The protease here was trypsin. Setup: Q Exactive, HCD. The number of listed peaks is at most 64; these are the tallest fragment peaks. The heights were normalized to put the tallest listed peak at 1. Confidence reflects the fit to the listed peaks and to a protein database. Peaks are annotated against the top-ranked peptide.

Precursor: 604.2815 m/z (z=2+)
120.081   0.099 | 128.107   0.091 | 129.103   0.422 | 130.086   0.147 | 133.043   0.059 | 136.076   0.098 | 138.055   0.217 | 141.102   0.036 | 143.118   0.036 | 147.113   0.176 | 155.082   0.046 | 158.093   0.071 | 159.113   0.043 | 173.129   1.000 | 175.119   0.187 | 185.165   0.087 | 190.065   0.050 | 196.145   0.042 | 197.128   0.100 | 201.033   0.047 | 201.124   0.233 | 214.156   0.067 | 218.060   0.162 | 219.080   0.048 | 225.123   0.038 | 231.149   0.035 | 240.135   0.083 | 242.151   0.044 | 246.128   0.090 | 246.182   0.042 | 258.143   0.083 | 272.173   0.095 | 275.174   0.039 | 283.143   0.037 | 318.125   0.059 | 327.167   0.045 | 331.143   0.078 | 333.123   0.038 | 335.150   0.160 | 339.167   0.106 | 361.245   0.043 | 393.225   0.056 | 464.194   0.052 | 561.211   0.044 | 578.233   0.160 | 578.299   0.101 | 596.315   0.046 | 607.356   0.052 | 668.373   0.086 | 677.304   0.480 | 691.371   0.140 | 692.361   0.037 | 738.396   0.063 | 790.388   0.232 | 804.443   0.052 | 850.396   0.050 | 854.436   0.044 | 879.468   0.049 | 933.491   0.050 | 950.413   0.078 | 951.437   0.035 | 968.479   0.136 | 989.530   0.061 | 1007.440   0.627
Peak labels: 175.12 -> y1+ +R, 335.15 -> y2+ +C[Carbamidomethyl], 464.19 -> y3+ +E, 578.23 -> y4+ +N, 677.30 -> y5+ +V, 790.39 -> y6+ +I, 950.41 -> y7+ +C[Carbamidomethyl], 1007.44 -> y8+ +G, 201.12 -> b2+ +SI, 258.14 -> b3+ +G, 158.09 -> y1-NH3+, 318.13 -> y2-NH3+, 561.21 -> y4-NH3+, 240.14 -> b3-H2O+, 173.13 -> a2+, 190.07 -> internal-GC[Carbamidomethyl]-CO, 218.06 -> internal-GC[Carbamidomethyl], 331.14 -> internal-IGC[Carbamidomethyl], 133.04 -> C(cam) immonium
Candidates:
1) SIGC[Carbamidomethyl]IVNEC[Carbamidomethyl]R	0.99
Molecular formula: C47H82N16O17S2 | Theoretical neutral mass: 1206.5485 Da | Error: -0.1 ppm | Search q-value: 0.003 | Precursor neutral mass: 1206.548 Da | Termini: one end was not made by the enzyme | Order not fixed by the main ion series: S1-I2